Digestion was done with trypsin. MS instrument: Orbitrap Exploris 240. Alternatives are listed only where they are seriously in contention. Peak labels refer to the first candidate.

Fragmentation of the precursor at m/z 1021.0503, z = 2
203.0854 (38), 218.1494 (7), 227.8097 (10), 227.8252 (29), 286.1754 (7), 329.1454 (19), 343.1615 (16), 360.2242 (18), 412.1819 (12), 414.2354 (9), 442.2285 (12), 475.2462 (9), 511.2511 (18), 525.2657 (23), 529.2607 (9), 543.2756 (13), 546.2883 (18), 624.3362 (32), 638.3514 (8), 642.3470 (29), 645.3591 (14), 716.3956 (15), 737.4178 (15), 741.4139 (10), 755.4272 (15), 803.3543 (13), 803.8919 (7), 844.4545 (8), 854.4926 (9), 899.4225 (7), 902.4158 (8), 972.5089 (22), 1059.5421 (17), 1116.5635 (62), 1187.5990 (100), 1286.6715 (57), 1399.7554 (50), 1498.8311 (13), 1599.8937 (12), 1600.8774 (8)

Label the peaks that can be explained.
1187.5990  y14
1116.5635  y13
1286.6715  y15
1399.7554  y16
624.3362  b7-H2O
642.3470  b7
525.2657  b6-H2O
972.5089  y11
329.1454  int(GGDV)
546.2883  y6
360.2242  y4
1059.5421  y12
343.1615  b4
716.3956  y8
755.4272  b8
737.4178  b8-H2O
645.3591  y7
543.2756  b6
1498.8311  y17
442.2285  b5
1599.8937  y18
741.4139  y17-NH3++
854.4926  b9
475.2462  y5
529.2607  y6-NH3
414.2354  a5
844.4545  y9
218.1494  y2

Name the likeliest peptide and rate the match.
#1 IGGDVTVLVAGSGAQAVADAAAK, 99%

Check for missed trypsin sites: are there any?
No missed sites.

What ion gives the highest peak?
m/z 1187.5990 is assigned as y14, that is, the last 14 residues (AGSGAQAVADAAAK), charge 1+.